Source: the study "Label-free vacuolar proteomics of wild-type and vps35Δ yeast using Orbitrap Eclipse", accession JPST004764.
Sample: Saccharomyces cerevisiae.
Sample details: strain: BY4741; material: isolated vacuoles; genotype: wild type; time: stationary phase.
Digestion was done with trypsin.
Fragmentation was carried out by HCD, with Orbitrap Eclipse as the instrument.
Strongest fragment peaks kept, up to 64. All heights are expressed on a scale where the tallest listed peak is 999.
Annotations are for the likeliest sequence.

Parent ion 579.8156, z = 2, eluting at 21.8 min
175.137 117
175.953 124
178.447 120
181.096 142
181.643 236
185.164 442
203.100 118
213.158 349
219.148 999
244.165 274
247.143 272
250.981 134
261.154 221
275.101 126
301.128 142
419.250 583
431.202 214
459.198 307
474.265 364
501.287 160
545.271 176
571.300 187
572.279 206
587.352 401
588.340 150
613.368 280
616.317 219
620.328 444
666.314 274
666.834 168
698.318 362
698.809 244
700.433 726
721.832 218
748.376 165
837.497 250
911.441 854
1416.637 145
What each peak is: 261.154 = y3+ +GGK, 474.265 = y6+ +GGV, 587.352 = y7+ +I, 700.433 = y8+ +L, 837.497 = y9+ +H, 419.250 = y9++, 459.198 = b4+, 572.279 = b5+ +L, 431.202 = a4+, 571.300 = parent-NH3++
Candidate: SAYHLIGGVGGK
Assignment confidence: high, 90%
Could also be: -
Share of listed intensity explained: 32%
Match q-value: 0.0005
From protein: Protein transport protein SEC24 (SEC24, P40482)
Protein positions: 430-441
Organism: Saccharomyces cerevisiae
Stretches of unproven order: S1-Y3, G7-V9, G10-K12